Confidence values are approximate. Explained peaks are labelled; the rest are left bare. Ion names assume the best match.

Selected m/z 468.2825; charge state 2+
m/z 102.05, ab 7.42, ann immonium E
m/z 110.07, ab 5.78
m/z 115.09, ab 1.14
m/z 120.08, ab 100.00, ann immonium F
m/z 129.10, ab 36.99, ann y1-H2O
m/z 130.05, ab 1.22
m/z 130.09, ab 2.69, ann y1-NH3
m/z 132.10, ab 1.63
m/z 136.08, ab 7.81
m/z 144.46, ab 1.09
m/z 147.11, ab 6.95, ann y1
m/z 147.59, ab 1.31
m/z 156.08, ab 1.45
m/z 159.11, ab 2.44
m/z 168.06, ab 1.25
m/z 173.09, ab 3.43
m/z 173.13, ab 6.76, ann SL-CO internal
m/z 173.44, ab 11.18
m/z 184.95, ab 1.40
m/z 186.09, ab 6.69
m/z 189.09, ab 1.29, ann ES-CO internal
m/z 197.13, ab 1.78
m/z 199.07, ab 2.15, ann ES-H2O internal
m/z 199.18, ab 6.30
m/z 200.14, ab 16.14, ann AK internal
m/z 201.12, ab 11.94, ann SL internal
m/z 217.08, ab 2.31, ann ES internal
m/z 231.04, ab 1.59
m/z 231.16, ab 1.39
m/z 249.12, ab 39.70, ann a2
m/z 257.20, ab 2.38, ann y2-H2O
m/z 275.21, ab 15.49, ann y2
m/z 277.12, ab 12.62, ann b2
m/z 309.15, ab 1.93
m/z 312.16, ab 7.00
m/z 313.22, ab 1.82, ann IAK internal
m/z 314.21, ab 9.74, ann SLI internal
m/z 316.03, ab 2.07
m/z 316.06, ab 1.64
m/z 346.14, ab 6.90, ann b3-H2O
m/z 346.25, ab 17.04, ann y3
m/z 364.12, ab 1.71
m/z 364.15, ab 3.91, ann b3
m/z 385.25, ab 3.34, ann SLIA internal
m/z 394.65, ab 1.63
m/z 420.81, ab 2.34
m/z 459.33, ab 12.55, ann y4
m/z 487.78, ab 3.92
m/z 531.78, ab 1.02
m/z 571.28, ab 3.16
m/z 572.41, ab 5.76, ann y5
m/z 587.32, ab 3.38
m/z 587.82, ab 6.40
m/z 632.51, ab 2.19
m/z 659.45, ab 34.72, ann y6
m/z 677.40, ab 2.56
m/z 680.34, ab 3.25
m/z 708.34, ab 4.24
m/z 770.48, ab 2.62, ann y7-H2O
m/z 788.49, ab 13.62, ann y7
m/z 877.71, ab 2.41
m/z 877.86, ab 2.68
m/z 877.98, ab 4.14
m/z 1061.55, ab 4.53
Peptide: FESLIAKK
How sure: 99%
Monoisotopic mass: 934.5488 Da; Mass error: +1.8 ppm; Explained intensity: 76%; Cleavages seen: 7 of 7; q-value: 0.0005; Organism: Homo sapiens; Neutral mass: 934.550 Da; Order not fixed by the main ion series: none

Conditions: The sample was sourced from Homo sapiens. Sample preparation did not include digestion with a protease. Data acquired on Orbitrap Fusion.